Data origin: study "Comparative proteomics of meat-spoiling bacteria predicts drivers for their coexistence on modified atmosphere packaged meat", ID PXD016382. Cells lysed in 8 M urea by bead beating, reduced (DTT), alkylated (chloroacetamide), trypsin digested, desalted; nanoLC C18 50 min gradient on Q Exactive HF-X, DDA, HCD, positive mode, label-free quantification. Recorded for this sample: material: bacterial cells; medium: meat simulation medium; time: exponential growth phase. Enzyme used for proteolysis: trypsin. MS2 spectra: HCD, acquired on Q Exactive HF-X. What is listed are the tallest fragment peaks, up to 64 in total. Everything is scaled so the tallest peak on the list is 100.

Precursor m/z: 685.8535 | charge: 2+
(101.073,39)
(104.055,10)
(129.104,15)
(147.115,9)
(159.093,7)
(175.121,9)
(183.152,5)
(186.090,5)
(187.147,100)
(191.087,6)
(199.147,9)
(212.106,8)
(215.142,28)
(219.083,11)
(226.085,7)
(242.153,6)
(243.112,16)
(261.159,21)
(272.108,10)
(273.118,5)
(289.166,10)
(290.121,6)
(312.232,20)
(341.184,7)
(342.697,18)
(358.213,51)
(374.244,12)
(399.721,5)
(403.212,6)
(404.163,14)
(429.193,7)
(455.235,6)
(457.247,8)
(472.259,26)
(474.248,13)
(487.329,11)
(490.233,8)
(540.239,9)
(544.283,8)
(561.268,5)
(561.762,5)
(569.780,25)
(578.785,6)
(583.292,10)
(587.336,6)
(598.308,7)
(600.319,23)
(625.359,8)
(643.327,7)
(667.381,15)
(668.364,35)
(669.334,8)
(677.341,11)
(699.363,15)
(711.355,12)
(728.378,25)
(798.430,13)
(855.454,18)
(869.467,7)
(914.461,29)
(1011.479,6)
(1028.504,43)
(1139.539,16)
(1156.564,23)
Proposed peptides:
1) TLQNWQQNPNK 0.99
Mods: none | Formula: C59H91N19O19 | Calculated monoisotopic mass: 1369.6739 Da | Backbone bonds with an ion: 9 of 10 | Neutral mass: 1369.692 Da | Residues whose order the peaks leave open: T1-L2
Fragment assignments: 187.147 a2, 358.213 y3, 1028.504 y8, 101.073 immonium Q, 914.461 y7, 215.142 b2, 472.259 y4, 728.378 y6, 1156.564 y9, 600.319 y5, 261.159 y2, 1139.539 y9-NH3, 243.112 int. QN, 129.104 y1-H2O, 711.355 y6-NH3, 677.341 precursor-NH3²⁺, 583.292 y5-NH3, 147.115 y1, 457.247 b4, 212.106 int. NP, 643.327 b5, 159.093 immonium W, 341.184 y3-NH3, 429.193 int. QNW, 455.235 y4-NH3, 578.785 y9²⁺, 1011.479 y8-NH3, 242.153 int. LQ